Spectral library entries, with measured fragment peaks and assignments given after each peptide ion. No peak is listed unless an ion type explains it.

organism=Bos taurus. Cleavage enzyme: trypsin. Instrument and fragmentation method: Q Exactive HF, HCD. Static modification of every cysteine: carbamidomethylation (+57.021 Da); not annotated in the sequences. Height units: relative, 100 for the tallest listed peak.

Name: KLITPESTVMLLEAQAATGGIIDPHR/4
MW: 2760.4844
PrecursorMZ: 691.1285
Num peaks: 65
110.071 4 H immonium
155.081 5 AT-H2O internal
173.092 4 AT internal
175.119 18 y1
199.107 4 TP internal
199.180 11 LI-CO internal
200.103 19 AQ internal
205.119 4 y3++
215.139 8 IT internal
217.137 9 ML-CO internal
227.102 5 PE internal
227.175 8 LI internal
243.133 12 LE internal
245.132 8 ML internal
271.140 11 AQA internal
311.135 12 EAQ-H2O internal
314.173 6 LEA internal
329.144 7 EAQ internal
355.270 5 b3
356.218 3 LLE internal
392.205 4 y3-NH3
409.230 100 y3
426.745 7 b8-H2O++
427.251 4 LLEA internal
432.737 3 y8++
438.306 6 b4-H2O
442.227 3 LEAQ internal
456.317 15 b4
476.280 8 b9-H2O++
483.262 5 y9++
485.283 5 b9++
518.779 5 y10++
524.256 22 y4
550.805 5 b10++
554.299 5 y11++
607.349 4 b11++
609.321 8 y12-H2O++
609.818 9 y12-NH3++
637.339 30 y5
653.845 7 y13++
682.417 7 b6
709.361 4 y14-H2O++
709.856 4 y14-NH3++
718.364 7 y14++
750.422 7 y6
751.434 9 b7-H2O
752.422 5 b7-NH3
769.437 4 b7
774.906 7 y15++
807.445 17 y7
831.447 4 y16++
852.482 23 b8-H2O
864.467 46 y8
870.493 25 b8
951.549 8 b9-H2O
965.513 48 y9
969.558 44 b9
1018.551 4 y10-H2O
1036.551 38 y10
1089.574 3 y11-H2O
1100.599 42 b10
1107.586 31 y11
1213.685 22 b11
1235.645 7 y12
1306.677 6 y13
Est. probability: 0.99